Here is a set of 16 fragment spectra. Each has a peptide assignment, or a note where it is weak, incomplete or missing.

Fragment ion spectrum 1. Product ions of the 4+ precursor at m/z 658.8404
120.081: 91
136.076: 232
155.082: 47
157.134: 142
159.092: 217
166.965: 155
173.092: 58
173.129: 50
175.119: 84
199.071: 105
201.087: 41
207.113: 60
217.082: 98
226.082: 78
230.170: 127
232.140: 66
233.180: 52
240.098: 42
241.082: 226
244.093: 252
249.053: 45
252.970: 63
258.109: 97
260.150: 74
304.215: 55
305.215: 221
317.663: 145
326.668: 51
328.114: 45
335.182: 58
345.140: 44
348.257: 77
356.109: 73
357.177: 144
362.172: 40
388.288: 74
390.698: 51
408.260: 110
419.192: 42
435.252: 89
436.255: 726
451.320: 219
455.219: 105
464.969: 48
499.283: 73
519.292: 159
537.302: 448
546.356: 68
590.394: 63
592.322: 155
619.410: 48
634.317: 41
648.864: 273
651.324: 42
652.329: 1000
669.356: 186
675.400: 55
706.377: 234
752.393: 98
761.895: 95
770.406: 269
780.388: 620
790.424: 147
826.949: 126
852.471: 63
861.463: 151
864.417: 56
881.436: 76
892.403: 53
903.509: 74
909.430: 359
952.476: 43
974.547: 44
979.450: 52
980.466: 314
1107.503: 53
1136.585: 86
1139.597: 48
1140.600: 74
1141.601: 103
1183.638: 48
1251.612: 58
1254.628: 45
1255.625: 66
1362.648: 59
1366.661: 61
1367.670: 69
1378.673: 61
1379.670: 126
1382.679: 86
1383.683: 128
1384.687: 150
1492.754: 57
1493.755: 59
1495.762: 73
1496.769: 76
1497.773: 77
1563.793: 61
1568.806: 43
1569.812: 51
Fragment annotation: no ion series assigned
Possible peptides: unknown

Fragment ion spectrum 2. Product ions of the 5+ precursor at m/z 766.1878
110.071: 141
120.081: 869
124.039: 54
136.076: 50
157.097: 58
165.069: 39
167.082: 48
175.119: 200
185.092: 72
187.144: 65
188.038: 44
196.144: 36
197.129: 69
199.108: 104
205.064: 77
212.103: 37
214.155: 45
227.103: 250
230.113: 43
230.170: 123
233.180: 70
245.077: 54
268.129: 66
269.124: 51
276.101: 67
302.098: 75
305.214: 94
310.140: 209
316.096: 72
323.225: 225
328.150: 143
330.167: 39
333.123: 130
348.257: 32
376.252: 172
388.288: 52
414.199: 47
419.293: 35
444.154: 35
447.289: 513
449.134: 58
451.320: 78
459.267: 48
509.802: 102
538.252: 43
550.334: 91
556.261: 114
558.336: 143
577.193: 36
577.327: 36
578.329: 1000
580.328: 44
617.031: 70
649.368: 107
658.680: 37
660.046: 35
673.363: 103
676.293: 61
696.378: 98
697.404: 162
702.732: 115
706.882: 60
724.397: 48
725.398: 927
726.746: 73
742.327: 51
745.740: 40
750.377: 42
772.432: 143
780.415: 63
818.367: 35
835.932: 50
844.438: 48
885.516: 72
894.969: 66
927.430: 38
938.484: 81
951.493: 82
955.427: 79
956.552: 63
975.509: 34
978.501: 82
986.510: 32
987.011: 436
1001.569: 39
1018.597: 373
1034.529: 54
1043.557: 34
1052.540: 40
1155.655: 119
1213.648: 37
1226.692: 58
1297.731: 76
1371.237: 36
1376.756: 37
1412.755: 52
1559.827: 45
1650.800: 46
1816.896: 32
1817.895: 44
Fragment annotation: no ion series assigned
Possible peptides: none found

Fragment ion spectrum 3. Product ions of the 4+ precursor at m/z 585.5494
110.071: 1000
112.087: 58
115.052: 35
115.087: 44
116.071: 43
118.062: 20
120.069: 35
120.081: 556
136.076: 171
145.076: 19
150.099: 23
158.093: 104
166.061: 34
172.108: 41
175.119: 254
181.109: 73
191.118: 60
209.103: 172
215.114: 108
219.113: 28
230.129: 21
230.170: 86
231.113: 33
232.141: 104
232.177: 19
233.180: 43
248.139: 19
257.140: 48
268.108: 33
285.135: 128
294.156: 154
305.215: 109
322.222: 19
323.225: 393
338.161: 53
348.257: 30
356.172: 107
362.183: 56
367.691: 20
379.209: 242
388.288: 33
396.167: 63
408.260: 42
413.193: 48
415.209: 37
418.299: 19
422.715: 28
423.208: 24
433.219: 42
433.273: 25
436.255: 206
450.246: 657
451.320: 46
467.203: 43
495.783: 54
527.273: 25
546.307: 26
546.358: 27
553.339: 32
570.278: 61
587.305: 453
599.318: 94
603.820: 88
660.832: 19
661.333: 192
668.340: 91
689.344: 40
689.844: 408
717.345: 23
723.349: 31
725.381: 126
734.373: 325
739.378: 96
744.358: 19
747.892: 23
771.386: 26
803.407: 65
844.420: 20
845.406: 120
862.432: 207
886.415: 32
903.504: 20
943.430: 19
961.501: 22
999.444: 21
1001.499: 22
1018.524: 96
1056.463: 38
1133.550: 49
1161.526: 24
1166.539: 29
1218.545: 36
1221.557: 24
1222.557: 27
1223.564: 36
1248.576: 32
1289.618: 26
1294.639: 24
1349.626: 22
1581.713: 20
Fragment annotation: no ion series assigned
Possible peptides: unidentified

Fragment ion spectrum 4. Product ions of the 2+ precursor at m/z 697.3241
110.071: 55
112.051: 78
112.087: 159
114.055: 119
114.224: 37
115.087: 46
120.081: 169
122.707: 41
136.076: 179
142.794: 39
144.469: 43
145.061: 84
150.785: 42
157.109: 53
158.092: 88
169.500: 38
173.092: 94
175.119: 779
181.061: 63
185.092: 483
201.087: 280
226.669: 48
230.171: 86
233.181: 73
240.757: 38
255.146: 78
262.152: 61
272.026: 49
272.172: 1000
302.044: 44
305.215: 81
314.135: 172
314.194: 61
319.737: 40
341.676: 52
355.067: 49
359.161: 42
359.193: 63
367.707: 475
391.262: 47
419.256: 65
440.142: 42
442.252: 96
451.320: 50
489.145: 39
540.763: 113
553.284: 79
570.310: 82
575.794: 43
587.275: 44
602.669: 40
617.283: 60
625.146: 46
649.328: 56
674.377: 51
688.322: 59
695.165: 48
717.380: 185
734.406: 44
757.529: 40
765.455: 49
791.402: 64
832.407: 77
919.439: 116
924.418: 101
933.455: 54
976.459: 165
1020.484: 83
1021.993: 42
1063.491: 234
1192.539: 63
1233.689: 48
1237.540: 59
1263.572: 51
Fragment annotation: y1 (175.12), b2 (185.09), y9-NH3 (1063.49), y5-NH3 (717.38), b3 (314.14), imm(F) (120.08), y8-NH3 (976.46), imm(R-NH3) (112.09), b1 (114.06), y7-NH3 (919.44), y9++ (540.76), y3-NH3 (442.25), y1-NH3 (158.09), y4-NH3 (570.31), y6-NH3 (832.41), y10-NH3 (1192.54), y2-NH3 (314.19), p-H2O++ (688.32), y1-H2O (157.11), y11-NH3 (1263.57), y5 (734.41)
Possible peptides:
1. [+42.0106]-AAESGSDFQQRR - highly likely, 85%
Chemical formula: C56H88N20O22; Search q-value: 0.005

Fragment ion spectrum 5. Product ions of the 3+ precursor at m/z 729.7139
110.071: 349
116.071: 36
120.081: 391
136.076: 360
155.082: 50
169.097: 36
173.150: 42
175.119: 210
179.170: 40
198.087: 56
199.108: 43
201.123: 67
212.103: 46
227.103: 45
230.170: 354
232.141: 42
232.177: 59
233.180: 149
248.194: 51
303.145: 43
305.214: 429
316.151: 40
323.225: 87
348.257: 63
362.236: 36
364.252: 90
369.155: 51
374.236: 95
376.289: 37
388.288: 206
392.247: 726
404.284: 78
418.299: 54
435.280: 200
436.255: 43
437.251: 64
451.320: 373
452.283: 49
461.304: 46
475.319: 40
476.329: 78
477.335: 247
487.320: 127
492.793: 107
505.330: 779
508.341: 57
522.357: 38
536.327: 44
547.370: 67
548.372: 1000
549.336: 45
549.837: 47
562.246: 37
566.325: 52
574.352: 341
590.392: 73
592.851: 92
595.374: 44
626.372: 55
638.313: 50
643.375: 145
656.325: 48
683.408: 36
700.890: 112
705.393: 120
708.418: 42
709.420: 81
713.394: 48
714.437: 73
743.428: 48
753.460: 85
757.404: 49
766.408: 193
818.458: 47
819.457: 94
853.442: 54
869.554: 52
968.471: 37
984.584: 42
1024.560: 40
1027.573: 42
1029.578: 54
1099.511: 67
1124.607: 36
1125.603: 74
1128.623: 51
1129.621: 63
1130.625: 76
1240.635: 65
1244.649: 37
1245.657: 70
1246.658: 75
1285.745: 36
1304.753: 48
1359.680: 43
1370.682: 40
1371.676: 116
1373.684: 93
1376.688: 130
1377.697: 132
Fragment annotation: no ion series assigned
Possible peptides: no peptide assigned

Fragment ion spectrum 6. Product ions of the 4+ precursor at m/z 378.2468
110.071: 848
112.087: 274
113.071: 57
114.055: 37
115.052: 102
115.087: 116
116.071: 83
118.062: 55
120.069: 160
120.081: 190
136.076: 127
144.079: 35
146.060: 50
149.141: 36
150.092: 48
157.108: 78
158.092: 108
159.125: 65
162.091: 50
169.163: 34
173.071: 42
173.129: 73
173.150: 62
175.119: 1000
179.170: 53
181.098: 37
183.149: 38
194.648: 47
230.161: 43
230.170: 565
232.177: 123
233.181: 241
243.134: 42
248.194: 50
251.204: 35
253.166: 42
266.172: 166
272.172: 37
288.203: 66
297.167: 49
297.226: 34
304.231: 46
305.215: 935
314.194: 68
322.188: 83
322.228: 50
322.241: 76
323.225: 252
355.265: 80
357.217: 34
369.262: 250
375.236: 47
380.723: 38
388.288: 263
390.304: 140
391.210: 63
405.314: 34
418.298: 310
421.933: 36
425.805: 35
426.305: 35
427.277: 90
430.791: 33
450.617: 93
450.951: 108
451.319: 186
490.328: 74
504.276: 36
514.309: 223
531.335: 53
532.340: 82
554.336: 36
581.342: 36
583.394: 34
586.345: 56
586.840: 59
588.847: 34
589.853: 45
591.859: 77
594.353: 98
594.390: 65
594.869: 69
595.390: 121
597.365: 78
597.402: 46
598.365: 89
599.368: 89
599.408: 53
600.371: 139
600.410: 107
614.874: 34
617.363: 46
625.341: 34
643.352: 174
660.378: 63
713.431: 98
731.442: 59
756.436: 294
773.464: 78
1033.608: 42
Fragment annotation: y1 (175.12), whole tag (305.22), y6-NH3 (756.44), imm(R-NH3) (112.09), b1++ (369.26), y4-NH3 (514.31), y5-NH3 (643.35), y4++ (266.17), y1-NH3 (158.09), y3-NH3 (427.28), y6 (773.46), y1-H2O (157.11), b3++ (490.33), y2-NH3 (314.19), y5 (660.38), y4 (531.34), b2++ M+1 (426.31), b2++ (425.81)
Possible peptides:
1. [+304.2071]-K[+304.2071]LESLRR - more likely than not, 65%
2. [+304.2071]-K[+304.2071]LELSRR - less likely, 5%
More than one peptide fits the precursor and some of the fragments.

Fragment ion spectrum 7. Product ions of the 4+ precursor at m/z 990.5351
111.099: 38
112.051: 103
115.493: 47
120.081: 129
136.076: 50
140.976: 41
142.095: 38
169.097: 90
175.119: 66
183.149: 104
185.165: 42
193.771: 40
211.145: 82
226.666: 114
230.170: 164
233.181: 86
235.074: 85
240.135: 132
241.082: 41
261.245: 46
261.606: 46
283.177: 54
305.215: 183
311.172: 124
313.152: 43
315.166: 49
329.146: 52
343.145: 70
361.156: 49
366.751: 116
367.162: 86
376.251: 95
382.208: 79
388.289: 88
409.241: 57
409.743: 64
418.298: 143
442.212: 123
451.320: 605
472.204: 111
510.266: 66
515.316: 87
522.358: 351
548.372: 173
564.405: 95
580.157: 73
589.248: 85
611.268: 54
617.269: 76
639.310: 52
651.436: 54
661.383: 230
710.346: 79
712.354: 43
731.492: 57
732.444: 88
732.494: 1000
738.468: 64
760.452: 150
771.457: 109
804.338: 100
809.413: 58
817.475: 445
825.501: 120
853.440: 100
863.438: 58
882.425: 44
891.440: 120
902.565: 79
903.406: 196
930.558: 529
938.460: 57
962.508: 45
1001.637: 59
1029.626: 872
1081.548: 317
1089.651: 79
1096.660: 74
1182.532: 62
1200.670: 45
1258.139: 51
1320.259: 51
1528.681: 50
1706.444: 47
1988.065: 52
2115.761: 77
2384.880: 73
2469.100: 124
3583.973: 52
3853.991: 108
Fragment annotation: y4 (732.49), b7 (1029.63), y1 (451.32), b6 (930.56), b5 (817.48), y2 (522.36), b3 (661.38), whole tag (305.22), b4 (760.45), b1 (418.30), int(PAA) (240.14), int(PAAA) (311.17), y4++ (366.75), int(IP-CO) (183.15), int(PA) (169.10), int(PM[+15.9949]GGVM) (589.25), int(IP) (211.15), y7 (1089.65), a6 (902.57), int(PAAAA) (382.21), int(PAAAAQ) (510.27), a7 (1001.64), int(AQE) (329.15), int(M[+15.9949]GGV) (361.16), int(SGAV) (315.17), y8-H2O (1200.67)
Possible peptides:
1. [+304.2071]-IQDVGLVPM[+15.9949]GGVMSGAVPAAAAQEAVEEDIPIAK[+304.2071] as its M+1 isotope - highly likely, 90%
Chemical formula: C161[13C]14H291N39[15N]4O55S2

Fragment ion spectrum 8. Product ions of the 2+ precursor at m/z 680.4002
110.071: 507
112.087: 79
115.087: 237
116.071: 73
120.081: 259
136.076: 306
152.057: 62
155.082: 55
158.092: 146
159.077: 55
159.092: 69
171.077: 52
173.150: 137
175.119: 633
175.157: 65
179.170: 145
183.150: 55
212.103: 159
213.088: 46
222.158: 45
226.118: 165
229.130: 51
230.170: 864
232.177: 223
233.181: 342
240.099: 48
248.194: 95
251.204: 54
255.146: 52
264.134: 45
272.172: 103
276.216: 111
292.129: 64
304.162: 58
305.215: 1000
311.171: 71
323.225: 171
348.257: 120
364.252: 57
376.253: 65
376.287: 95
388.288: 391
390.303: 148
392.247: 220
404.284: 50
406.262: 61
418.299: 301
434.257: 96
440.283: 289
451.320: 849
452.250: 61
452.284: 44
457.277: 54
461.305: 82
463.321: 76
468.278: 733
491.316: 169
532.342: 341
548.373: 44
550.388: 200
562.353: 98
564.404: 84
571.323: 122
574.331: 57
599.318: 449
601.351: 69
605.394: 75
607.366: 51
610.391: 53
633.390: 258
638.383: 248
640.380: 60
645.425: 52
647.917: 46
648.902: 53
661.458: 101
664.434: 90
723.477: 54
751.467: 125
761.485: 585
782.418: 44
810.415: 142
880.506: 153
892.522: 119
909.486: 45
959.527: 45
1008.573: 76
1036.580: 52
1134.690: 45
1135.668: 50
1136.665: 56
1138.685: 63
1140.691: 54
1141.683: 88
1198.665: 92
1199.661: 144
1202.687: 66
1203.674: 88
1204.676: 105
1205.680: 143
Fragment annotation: no ion series assigned
Possible peptides: no reliable match

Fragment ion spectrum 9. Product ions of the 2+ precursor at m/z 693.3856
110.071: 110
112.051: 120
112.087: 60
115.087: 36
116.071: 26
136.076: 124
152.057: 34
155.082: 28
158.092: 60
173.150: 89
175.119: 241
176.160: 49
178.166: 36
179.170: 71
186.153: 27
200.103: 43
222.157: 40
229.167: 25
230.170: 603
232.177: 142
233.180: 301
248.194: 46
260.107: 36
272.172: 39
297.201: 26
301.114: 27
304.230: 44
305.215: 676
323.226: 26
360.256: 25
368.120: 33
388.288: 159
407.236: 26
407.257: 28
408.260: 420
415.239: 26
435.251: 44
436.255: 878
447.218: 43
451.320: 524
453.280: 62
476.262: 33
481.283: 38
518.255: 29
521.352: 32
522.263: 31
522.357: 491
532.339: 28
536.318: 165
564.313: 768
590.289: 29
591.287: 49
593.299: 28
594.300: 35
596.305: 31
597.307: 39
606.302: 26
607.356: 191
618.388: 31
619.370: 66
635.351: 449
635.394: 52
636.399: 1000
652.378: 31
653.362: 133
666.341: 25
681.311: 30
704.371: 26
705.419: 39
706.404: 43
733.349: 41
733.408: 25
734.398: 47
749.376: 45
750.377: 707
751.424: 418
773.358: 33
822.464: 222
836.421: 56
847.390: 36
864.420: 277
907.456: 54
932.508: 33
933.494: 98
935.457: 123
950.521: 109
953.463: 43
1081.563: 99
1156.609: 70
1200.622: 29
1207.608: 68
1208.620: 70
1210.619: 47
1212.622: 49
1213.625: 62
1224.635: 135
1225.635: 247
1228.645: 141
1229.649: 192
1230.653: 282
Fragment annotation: b1 (436.26), whole tag (305.22), y1 (451.32), y2 (522.36), a1 (408.26), b5 (864.42), b6 (935.46), y6 (950.52), y6-NH3 (933.49), y3-H2O (619.37), a6 (907.46), b4 (749.38), y6-H2O (932.51)
Possible peptides:
1. [+304.2071]-MDPTDAK[+304.2071] - less likely, 30%

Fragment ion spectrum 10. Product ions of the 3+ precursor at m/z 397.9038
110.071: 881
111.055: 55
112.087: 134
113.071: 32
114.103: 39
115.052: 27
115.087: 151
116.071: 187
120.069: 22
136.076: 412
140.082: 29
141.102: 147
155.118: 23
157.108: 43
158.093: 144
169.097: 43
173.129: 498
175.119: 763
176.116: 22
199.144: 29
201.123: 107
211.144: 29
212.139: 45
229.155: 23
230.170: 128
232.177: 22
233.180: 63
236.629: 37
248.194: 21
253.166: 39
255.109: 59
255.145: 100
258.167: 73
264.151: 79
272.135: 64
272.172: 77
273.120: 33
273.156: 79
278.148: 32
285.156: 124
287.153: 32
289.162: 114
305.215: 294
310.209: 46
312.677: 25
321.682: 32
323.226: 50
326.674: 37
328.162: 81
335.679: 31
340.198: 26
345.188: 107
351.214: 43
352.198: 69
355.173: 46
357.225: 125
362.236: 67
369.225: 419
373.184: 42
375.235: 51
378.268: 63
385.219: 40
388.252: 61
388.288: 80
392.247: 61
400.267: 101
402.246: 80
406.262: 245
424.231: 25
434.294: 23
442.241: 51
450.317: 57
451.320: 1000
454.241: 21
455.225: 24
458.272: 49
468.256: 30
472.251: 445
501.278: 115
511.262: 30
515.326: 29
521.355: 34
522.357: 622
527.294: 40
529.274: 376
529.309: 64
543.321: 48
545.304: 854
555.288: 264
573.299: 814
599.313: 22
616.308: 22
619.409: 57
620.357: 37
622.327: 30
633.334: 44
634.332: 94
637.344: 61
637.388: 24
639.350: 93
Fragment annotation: y5 (545.30), y1 (175.12), whole tag (305.22), y1-NH3 (158.09), imm(R-NH3) (112.09), y2-NH3 (255.15), y5++ (273.16), y5-H2O++ (264.15), y2 (272.17), y4 (458.27), y1-H2O (157.11), y5-H2O (527.29), y7-NH3++ (335.68), y6-NH3 (599.31)
Possible peptides:
1. [+304.2071]-ISAASSVPR - less likely, 25%

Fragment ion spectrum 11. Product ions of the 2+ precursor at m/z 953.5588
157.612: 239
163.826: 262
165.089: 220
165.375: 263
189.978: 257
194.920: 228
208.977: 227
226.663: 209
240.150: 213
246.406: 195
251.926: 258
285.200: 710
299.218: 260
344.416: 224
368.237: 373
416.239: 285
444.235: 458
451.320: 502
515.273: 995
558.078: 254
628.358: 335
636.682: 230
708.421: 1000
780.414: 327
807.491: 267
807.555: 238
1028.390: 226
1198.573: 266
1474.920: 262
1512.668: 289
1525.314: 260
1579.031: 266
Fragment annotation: no ion series assigned
Possible peptides: no peptide assigned

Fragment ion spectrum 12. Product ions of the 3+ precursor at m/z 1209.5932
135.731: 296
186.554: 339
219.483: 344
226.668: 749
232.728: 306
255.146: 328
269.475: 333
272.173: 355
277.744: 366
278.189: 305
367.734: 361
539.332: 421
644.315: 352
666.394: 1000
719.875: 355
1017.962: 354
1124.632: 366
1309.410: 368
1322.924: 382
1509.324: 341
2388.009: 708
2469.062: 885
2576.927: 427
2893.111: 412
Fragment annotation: no ion series assigned
Possible peptides: unassigned

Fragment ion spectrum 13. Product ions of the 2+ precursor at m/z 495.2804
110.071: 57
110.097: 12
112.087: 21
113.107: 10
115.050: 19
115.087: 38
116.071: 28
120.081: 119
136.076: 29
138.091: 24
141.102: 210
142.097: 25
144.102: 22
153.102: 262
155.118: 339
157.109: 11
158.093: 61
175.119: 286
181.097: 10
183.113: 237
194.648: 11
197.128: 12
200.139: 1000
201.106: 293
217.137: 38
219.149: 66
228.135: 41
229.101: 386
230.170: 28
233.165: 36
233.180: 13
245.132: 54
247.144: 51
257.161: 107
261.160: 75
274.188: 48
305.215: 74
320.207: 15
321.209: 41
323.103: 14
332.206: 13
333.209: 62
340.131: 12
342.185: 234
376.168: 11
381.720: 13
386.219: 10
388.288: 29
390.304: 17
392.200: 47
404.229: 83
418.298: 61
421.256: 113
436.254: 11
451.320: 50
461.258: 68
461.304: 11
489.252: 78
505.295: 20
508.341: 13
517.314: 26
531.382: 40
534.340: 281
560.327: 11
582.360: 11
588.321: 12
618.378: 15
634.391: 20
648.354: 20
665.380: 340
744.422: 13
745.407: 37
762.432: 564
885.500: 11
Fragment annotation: no ion series assigned
Possible peptides: unknown

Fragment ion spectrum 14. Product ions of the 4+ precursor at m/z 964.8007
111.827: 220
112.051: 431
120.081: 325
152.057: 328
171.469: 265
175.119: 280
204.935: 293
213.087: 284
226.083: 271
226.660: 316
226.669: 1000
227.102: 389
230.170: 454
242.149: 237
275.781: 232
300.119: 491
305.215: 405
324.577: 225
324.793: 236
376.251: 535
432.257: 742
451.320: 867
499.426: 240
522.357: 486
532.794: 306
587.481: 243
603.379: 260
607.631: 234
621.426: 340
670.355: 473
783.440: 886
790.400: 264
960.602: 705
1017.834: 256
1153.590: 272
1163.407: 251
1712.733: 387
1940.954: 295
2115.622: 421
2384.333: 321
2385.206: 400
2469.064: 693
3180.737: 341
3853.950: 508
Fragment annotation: b4 (783.44), y1 (451.32), y6 (960.60), b1 (376.25), y2 (522.36), b3 (670.36), whole tag (305.22), y3 (621.43)
Possible peptides:
1. [+304.2071]-AMYLPDTLSPADQLK[+304.2071]STLQTLPEIVAK[+304.2071] - highly likely, 90%
Chemical formula: C156[13C]21H294N34[15N]6O51S; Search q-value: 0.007

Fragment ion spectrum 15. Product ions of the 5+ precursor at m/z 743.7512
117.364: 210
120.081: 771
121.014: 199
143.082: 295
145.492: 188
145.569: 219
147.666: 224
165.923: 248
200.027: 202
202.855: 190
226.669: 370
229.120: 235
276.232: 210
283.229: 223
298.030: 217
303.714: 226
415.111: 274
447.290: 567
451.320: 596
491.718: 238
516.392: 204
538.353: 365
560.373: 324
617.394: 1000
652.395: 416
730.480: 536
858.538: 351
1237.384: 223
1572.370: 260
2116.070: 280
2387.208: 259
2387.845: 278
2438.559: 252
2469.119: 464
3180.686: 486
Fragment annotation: no ion series assigned
Possible peptides: unassigned

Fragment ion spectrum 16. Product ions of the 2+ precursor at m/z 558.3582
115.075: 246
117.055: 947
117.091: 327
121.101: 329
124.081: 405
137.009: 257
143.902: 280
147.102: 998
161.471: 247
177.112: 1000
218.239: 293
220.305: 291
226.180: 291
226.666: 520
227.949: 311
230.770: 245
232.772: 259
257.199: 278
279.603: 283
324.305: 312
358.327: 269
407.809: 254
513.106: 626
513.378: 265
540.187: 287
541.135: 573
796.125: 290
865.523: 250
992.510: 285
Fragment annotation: no ion series assigned
Possible peptides: no reliable match

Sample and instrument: The sample was taken from Homo sapiens. Sample conditions: strain: LNCaP; material: nuclear lysate. Proteins were proteolysed with trypsin. MS/MS on Orbitrap Exploris 480, fragmentation by HCD.